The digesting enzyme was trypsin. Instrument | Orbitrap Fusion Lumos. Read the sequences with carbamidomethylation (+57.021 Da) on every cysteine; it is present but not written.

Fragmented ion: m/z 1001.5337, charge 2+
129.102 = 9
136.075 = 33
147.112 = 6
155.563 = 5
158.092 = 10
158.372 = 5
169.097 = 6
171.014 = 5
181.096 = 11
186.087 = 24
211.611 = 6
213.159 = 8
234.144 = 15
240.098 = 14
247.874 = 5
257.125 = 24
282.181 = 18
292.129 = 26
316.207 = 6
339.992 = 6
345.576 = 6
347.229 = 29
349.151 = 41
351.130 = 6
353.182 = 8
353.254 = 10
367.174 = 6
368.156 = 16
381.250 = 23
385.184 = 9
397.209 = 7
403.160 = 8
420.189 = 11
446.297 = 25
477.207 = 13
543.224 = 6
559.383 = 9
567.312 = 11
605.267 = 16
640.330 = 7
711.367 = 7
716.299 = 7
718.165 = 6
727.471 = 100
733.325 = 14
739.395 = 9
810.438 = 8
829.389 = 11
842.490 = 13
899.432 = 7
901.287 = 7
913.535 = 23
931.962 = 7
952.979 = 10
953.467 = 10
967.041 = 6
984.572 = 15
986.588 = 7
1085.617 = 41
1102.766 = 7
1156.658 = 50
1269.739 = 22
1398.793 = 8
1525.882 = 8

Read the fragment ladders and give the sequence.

The precursor ion (m/z 1001.5337, charge 2+) has a neutral mass of 2001.053 Da.

y series, C-terminal residue first, counted from water plus a proton (19.018):
y1 147.112: +128.094 = K
y2 234.144: +87.032 = S
y3 347.229: +113.085 = L/I
y4 446.297: +99.068 = V
y5 559.383: +113.086 = L/I
y7 727.471: +168.088 = a gap that could be A + P
y8 842.490: +115.019 = D
y9 913.535: +71.045 = A
y10 984.572: +71.037 = A
y11 1085.617: +101.045 = T
y12 1156.658: +71.041 = A
y13 1269.739: +113.081 = L/I
MH+ - last y ion: 732.32 = a stretch of undetermined residues

b series read N-terminus first; origin at a proton (1.007):
b2 186.087: +185.080 = a gap that could be A + N, or G + Q
b3 349.151: +163.064 = Y
b4 477.207: +128.056 = Q
b5 605.267: +128.060 = Q
b6 733.325: +128.058 = Q

These steps get as far as [gap 185.080]YQQQLATAAD[gap 168.088]LVLSK, leaving the gaps open. Each L may be isoleucine.

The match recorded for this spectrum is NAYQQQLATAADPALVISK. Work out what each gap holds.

185.080: NA, 185.080 by calculation
168.088: PA, 168.090 by calculation
Whole peptide: calculated 2001.053 Da, measured 2001.053.

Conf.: almost certain, 99%
Annotation: y1-H2O 129.102 | Imm-Y 136.075 | y1 147.112 | a2 158.092 | PA internal 169.097 | b2 186.087 | LV internal 213.159 | y2 234.144 | QQ internal 257.125 | PAL internal 282.181 | YQ internal 292.129 | y3 347.229 | b3 349.151 | PALV internal 381.250 | QQQ internal 385.184 | DPAL internal 397.209 | YQQ internal 420.189 | y4 446.297 | b4 477.207 | y5 559.383 | b5 605.267 | b6-NH3 716.299 | y7 727.471 | b6 733.325 | b7-NH3 829.389 | y8 842.490 | b8-H2O 899.432 | y9 913.535 | y10 984.572 | y11 1085.617 | y12 1156.658 | y13 1269.739